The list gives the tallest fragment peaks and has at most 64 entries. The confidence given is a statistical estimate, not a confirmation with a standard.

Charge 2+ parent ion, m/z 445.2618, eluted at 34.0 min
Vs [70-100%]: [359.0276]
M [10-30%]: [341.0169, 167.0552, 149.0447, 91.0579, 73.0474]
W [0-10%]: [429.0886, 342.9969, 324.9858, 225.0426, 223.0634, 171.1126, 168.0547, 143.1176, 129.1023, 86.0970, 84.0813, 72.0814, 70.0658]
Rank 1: AVVAALM[Oxidation]KA (possible)
Precursor neutral mass: 888.509 Da
Peak identities: 72.08 = V immonium | 84.08 = K-17 immonium | 86.10 = L/I immonium | 143.12 = a2 | 171.11 = b2

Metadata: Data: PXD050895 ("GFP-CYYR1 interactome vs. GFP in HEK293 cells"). The biological source of the sample is Homo sapiens. Experimental condition: strain: HEK293; material: cell lysate; extract: GFP-Trap affinity pull-down. Enzymatic digestion was performed using trypsin. Acquisition details: instrument Q Exactive HF-X, fragmentation HCD.